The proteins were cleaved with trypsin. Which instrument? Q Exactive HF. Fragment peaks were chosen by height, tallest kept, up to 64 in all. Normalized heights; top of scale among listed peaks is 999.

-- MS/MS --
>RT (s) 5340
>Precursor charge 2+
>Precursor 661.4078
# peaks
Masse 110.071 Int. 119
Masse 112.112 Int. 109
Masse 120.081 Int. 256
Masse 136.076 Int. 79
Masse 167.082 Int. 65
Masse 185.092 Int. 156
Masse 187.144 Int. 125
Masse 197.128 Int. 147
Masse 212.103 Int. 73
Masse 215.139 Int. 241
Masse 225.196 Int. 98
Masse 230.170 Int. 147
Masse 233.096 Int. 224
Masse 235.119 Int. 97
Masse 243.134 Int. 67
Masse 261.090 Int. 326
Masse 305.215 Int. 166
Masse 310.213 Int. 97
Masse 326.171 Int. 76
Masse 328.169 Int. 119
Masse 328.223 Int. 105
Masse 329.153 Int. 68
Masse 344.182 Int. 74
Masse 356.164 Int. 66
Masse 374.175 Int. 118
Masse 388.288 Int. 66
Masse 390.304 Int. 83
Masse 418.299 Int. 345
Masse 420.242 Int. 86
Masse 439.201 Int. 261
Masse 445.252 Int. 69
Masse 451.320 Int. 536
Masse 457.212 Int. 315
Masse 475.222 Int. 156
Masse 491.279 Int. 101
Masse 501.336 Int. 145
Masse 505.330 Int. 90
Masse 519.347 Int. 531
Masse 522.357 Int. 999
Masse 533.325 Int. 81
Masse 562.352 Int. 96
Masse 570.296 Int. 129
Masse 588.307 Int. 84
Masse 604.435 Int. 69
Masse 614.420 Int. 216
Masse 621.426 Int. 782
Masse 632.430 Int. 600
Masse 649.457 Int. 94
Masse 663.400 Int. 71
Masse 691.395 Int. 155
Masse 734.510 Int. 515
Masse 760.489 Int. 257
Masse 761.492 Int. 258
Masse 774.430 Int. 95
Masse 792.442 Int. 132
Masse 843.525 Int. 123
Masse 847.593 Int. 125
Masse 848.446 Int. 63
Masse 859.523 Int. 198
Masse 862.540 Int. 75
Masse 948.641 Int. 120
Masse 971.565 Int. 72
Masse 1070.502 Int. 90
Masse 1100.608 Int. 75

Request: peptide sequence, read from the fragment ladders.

Precursor neutral mass is 1320.801 Da (m/z 661.4078, charge state 2+).

Reading from the C-terminal end, the y series starts at water plus a proton (19.018):
y1 451.320: +432.302 = K(+304.21)
y2 522.357: +71.037 = A
y3 621.426: +99.069 = V
y4 734.510: +113.084 = L/I
y5 847.593: +113.083 = L/I
y6 948.641: +101.048 = T
Remainder from the last y ion to MH+: 373.17 = a stretch of undetermined residues

b series (read from the N-terminus; start 1.007, a proton):
b2 261.090: +260.083 = a gap, perhaps E + M
b3 374.175: +113.085 = L/I
b4 475.222: +101.047 = T
b5 588.307: +113.085 = L/I

Partial sequence: <gap 260.083>LTLLVAK[+304.2071]. Read L as L or I.

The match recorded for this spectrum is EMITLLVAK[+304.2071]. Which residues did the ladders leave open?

EM accounts for the 260.083 gap (calc. 260.083).
The peptide's calculated mass is 1320.801 Da.

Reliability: 0.99
Peak assignments: a2 233.10, b2 261.09, whole tag 305.22, internal ITL-18 310.21, internal ITL 328.22, b3-18 356.16, b3 374.18, y1 451.32, b4-18 457.21, b4 475.22, y2-17 505.33, y2 522.36, b5-18 570.30, b5 588.31, y3 621.43, y4 734.51, y5 847.59, y6 948.64